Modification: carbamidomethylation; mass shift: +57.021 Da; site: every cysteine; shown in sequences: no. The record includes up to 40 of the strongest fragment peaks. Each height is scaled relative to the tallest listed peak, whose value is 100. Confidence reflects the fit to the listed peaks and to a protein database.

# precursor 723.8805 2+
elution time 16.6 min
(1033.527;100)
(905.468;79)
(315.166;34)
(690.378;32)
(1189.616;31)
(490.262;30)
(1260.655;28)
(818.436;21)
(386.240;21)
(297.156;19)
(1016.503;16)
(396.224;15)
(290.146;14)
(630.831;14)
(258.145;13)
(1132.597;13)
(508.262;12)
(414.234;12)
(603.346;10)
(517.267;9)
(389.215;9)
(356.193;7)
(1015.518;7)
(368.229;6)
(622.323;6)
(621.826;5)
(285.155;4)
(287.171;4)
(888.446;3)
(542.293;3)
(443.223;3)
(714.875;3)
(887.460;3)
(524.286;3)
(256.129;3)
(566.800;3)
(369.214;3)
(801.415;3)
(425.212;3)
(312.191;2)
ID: SVAGVQSQSITVDR [99%]
Modifications: none; Calculated monoisotopic mass: 1445.7474 Da; Precursor error: -0.7 ppm; Share of listed intensity explained: 97%; Protein: Elongation factor G 1 (fusA1, Q1D9P5); Species: Myxococcus xanthus; Precursor neutral mass: 1445.746 Da; Termini: one end was not made by the enzyme; Residues the ladder does not order: S1-V2, D13-R14
Explained peaks:
(1033.527;100) y9
(905.468;79) y8
(315.166;34) b4
(690.378;32) y6
(1189.616;31) y11
(490.262;30) y4
(1260.655;28) y12
(818.436;21) y7
(386.240;21) a5
(297.156;19) b4-18
(1016.503;16) y9-17
(396.224;15) b5-18
(290.146;14) y2
(630.831;14) y12^2
(258.145;13) b3
(1132.597;13) y10
(508.262;12) y9-18^2
(414.234;12) b5
(603.346;10) y5
(517.267;9) y9^2
(389.215;9) y3
(356.193;7) internal AGVQ
(1015.518;7) y9-18
(368.229;6) ?
(622.323;6) y12-17^2
(621.826;5) y12-18^2
(285.155;4) internal GVQ
(287.171;4) a4
(888.446;3) y8-17
(542.293;3) b6
(443.223;3) internal VQSQ
(714.875;3) p-18^2
(887.460;3) y8-18
(524.286;3) b6-18
(256.129;3) ?
(566.800;3) y10^2
(369.214;3) ?
(801.415;3) y7-17
(425.212;3) ?
(312.191;2) ?

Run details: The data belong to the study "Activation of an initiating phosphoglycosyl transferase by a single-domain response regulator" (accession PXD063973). Origin (species): Myxococcus xanthus DK 1622. Sample details: strain: DK1622 background; material: cells. The peptides come from proteins digested with trypsin. MS2 spectra: HCD, acquired on Orbitrap Exploris 480.